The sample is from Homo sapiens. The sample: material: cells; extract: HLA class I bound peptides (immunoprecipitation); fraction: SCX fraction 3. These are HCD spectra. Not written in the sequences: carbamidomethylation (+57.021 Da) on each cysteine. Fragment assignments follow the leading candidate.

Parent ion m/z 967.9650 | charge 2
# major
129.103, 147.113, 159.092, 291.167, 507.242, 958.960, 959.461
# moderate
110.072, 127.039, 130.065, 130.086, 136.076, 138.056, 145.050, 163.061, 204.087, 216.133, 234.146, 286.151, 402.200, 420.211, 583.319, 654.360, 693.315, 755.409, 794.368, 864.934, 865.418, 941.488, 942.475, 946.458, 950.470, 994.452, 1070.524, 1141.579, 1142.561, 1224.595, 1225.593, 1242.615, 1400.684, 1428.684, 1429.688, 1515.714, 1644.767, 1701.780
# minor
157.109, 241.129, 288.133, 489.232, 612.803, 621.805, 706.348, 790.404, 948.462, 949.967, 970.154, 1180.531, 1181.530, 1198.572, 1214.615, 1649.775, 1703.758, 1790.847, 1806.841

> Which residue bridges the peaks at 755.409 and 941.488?
Gap: 186.079 | Match: tryptophan (W) | Residue mass: 186.079

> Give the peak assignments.
147.11  y1 +K
234.15  y2 +S
291.17  y3 +G
420.21  y4 +E
507.24  y5 +S
693.32  y6 +W
794.37  y7 +T
865.42  y8 +A
994.45  y9 +E
1180.53  y10 +W
1649.78  y15
286.15  b2 +RE
583.32  b5 +PSL
654.36  b6 +A
755.41  b7 +T
941.49  b8 +W
1070.52  b9 +E
1141.58  b10 +A
1242.62  b11 +T
621.81  b11++
1428.68  b12 +W
1515.71  b13 +S
1644.77  b14 +E
1701.78  b15 +G
129.10  y1-H2O
130.09  y1-NH3
216.13  y2-H2O
402.20  y4-H2O
489.23  y5-H2O
1224.60  b11-H2O
1225.59  b11-NH3
612.80  b11-H2O++
706.35  b12-NH3++
1214.62  a11
958.96  precursor-H2O++
959.46  precursor-NH3++
288.13  internal TW
159.09  W immonium
1181.53  y10 iso1
1429.69  b12 iso1

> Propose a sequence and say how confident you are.
REPSLATWEATWSEGSK (0.99)

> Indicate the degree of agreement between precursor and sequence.
The m/z calculates to 967.9658, so the error is -0.8 ppm.

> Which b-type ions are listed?
b2, b5, b6, b7, b8, b9, b10, b11, b12, b13, b14 and b15.